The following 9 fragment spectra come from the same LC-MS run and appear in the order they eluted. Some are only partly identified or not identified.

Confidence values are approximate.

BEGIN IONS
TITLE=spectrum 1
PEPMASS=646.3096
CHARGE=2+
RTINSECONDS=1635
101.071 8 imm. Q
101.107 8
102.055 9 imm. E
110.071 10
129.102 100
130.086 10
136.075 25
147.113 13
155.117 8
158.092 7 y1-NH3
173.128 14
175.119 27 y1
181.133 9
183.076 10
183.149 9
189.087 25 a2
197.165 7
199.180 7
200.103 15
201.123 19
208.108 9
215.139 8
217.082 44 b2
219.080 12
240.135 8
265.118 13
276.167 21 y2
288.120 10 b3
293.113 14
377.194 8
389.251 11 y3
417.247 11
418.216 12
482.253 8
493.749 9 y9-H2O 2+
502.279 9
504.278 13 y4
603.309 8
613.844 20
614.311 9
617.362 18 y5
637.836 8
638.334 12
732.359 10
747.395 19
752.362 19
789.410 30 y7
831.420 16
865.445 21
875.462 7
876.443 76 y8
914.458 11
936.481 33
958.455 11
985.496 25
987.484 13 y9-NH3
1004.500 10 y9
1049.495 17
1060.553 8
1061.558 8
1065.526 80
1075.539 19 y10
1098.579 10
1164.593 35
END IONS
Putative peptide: SEAQSGDIDLTR
How sure: 0.99
Monoisotopic mass: 1290.6052 Da
Source protein: Phenylalanine--tRNA ligase alpha subunit (pheS, A0A0T7AQ29)
Residues: 81-92
Precursor neutral mass: 1290.605 Da

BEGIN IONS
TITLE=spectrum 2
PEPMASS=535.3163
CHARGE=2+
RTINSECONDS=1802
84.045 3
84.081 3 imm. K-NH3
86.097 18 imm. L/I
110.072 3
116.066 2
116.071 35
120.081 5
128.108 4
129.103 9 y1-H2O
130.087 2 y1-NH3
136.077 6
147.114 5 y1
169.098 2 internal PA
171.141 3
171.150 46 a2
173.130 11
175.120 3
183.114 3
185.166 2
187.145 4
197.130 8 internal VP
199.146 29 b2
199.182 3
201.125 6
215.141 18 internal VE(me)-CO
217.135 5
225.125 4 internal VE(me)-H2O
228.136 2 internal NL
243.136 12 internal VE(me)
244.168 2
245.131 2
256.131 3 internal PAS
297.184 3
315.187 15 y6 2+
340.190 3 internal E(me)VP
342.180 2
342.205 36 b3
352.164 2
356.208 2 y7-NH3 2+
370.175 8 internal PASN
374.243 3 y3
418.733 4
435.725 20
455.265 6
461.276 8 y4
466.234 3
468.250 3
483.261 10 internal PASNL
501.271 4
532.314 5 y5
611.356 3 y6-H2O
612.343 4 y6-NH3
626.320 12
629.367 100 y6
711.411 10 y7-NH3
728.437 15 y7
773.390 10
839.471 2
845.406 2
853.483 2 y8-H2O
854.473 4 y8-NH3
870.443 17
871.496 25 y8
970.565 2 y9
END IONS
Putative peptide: VVE(me)VPASNLK
How sure: 0.90
Monoisotopic mass: 1068.6179 Da
Precursor neutral mass: 1068.618 Da

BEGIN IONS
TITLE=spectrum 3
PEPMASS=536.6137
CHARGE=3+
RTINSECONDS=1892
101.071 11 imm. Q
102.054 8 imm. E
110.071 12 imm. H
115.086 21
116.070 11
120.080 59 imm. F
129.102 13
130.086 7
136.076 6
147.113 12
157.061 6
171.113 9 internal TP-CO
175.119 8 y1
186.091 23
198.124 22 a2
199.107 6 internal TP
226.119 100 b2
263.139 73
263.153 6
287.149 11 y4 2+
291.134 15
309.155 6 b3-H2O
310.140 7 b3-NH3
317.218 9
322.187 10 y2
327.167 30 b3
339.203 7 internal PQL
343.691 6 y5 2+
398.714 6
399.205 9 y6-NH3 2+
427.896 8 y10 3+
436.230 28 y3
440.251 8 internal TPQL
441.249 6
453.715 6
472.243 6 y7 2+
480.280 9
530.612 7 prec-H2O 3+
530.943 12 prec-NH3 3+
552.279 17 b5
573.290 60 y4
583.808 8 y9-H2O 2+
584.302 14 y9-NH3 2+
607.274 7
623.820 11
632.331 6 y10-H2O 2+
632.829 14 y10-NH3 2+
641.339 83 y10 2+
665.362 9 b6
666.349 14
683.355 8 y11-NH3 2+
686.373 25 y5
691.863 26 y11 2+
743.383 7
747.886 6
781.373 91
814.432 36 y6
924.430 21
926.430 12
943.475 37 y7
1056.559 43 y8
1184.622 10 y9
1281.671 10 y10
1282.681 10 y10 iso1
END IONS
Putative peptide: PQTPQLEQLHNFR
How sure: 0.99
Monoisotopic mass: 1606.8216 Da
Precursor neutral mass: 1606.819 Da

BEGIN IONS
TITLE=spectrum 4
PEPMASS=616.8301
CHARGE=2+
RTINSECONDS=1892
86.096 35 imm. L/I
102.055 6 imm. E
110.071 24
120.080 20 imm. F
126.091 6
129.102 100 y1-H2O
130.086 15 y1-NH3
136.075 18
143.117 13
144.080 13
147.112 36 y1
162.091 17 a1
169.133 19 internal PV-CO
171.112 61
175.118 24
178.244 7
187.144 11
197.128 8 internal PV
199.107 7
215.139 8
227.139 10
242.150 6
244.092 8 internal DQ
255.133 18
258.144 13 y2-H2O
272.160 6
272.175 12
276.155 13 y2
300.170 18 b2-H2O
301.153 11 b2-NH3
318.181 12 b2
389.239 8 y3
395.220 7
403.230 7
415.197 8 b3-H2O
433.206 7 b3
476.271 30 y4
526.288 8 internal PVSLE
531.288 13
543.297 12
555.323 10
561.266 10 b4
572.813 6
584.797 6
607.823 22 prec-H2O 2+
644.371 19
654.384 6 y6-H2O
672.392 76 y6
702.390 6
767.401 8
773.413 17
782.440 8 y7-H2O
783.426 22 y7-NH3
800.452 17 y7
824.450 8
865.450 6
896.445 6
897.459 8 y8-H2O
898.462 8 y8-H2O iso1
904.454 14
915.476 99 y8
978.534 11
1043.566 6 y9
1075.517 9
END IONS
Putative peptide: (ac)-FKDQPVSLEK
How sure: 0.80
Precursor neutral mass: 1231.646 Da

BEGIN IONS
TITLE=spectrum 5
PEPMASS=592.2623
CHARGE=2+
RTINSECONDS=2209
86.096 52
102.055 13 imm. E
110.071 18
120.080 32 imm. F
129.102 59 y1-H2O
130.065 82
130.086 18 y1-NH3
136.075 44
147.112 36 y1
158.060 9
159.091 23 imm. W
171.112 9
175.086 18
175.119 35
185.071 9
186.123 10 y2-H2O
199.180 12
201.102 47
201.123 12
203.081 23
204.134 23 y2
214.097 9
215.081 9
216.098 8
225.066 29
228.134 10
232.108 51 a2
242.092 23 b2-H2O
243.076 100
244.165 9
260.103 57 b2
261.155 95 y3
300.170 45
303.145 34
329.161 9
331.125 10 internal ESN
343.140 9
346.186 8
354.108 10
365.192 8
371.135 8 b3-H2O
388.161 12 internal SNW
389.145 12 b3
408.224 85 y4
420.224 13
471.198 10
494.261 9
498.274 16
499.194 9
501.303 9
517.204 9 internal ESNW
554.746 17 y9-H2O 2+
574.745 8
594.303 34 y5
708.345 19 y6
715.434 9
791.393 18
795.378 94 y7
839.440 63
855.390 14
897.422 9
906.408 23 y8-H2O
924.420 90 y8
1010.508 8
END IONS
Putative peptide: GW(ox)ESNWFGGK
How sure: 0.75
Precursor neutral mass: 1182.510 Da

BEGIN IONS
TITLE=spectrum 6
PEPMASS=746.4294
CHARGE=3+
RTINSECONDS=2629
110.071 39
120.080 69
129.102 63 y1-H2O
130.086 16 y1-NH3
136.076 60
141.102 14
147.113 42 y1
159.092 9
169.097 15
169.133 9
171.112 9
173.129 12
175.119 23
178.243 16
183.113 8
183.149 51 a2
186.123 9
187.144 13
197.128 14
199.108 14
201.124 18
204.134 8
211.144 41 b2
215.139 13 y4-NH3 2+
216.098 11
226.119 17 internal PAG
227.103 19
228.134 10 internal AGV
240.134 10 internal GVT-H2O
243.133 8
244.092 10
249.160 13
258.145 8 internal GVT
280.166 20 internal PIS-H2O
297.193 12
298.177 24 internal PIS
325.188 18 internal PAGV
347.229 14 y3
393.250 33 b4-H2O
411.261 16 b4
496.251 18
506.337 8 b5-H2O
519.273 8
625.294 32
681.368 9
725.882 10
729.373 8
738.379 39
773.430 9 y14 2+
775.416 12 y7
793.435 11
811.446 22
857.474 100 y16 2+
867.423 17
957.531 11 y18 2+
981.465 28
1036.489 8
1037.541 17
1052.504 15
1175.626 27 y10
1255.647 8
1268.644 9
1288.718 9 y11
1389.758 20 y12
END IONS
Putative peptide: LPISIPAGVTISQK(cam)DDVVTVK
How sure: 0.70
Precursor neutral mass: 2236.266 Da

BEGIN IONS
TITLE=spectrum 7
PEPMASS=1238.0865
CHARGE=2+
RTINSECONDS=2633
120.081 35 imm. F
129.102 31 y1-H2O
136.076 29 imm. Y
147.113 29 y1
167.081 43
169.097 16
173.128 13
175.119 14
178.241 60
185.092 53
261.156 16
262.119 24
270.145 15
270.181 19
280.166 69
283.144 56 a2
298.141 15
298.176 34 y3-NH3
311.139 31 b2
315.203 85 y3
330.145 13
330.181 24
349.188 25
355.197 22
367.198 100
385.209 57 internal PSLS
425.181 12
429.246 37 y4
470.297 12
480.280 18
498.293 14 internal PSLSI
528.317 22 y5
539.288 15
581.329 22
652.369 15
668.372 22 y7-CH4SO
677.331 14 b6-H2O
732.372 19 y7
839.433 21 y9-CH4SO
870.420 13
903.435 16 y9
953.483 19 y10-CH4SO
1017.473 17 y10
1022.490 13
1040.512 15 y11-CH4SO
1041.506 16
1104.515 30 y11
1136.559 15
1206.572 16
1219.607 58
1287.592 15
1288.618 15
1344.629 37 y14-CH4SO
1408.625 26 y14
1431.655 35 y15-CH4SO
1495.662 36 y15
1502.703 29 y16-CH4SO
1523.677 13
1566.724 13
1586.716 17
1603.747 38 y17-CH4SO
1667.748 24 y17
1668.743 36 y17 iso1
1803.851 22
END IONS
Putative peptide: FYPSLSITASGGW(kyn)SNGNGM(ox)VNPAK
How sure: 0.85
Monoisotopic mass: 2474.1536 Da
Precursor neutral mass: 2474.158 Da

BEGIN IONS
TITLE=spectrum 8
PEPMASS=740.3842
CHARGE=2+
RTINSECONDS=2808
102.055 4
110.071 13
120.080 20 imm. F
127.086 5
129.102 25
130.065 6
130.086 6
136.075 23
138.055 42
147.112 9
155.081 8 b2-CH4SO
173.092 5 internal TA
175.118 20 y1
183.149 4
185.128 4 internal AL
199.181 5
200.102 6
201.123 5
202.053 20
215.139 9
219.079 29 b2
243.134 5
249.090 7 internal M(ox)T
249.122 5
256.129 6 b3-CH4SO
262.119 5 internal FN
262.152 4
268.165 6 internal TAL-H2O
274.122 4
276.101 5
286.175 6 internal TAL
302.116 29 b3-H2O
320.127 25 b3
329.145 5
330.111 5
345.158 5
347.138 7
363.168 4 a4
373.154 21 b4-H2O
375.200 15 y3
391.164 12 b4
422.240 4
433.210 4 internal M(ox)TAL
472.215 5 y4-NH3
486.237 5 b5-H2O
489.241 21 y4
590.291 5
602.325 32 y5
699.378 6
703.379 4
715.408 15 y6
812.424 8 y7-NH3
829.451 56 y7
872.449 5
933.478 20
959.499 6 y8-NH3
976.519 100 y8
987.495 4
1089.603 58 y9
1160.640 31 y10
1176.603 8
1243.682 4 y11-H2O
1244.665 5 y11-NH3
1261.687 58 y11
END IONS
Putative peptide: AM(ox)TALFNIINGE(me)R
How sure: 0.85
Monoisotopic mass: 1478.7551 Da
Precursor neutral mass: 1478.754 Da

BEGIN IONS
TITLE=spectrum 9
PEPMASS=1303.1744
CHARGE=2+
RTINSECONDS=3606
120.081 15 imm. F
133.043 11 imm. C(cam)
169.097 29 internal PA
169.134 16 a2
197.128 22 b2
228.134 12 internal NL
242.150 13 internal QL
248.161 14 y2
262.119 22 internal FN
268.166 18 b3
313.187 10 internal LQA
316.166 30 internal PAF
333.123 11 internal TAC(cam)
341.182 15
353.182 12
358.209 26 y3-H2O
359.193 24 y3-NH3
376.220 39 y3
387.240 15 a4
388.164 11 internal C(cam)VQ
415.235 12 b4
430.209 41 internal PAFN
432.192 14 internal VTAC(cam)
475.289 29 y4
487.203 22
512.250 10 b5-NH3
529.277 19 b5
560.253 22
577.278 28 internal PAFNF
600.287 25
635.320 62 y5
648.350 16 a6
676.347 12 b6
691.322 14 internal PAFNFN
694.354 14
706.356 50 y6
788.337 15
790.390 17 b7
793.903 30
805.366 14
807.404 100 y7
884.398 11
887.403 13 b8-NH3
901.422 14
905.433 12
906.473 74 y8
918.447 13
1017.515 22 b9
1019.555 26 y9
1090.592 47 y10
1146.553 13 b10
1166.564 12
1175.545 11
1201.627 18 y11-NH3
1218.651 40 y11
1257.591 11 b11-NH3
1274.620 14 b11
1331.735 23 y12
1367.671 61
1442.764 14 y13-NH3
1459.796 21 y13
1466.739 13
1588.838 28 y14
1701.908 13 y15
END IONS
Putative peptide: VPAFNFNNLEQLQAIVTAC(cam)VQTK
How sure: 0.99
Monoisotopic mass: 2604.3370 Da
Source protein: Fructose-1,6-bisphosphate aldolase, class II (fba, A0A2A6ECV4)
Residues: 27-49
Precursor neutral mass: 2604.334 Da

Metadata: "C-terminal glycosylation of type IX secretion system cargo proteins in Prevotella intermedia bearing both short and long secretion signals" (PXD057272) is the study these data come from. Sample from Prevotella intermedia ATCC 25611 = DSM 20706. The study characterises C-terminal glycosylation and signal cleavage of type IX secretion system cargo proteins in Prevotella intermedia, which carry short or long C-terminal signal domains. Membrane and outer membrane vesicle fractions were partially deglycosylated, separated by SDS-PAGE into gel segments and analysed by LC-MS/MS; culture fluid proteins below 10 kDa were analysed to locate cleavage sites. Recorded for this sample: strain: ATCC 25611; medium: brain-heart infusion and tryptic soy broth with hemin, vitamin K and cysteine; time: 24 h growth. Digest: trypsin. The instrument was Orbitrap Fusion Lumos.